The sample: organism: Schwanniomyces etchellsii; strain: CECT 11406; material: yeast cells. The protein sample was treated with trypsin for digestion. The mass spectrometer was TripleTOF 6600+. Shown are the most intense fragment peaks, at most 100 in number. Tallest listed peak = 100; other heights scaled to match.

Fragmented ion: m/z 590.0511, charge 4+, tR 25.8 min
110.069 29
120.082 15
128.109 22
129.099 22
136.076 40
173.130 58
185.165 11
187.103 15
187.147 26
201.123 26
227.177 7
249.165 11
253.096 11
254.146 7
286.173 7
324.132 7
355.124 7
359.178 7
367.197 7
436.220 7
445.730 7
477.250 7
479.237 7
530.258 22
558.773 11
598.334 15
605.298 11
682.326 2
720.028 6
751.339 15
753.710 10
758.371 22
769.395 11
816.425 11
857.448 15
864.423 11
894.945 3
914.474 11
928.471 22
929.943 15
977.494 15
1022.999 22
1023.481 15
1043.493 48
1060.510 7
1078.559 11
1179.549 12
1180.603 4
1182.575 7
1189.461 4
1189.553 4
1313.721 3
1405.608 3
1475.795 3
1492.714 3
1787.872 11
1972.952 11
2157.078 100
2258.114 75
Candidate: VTIANAHDELIHDAVLDYYGK
Probability: 0.99
Modifications: none
Monoisotopic mass: 2356.1699 Da
Precursor mass error: +2.3 ppm
Bond coverage: 11 of 20
Neutral mass: 2356.175 Da
Order not fixed by the main ion series: I3-A4, H7-H12, L16-D17, Y19-K21
Fragment matches: y3 (367.197), y4 (530.258), y6 (758.371), y7 (857.448), y8 (928.471), y9 (1043.493), y15 (1787.872), y16^2 (929.943), y17 (1972.952), y19 (2157.078), y20 (2258.114), b2 (201.123), b13^3 (477.250), b17^2 (914.474), a2 (173.130), internal LI (227.177), internal AHD (324.132), imm. H (110.069), imm. Y (136.076)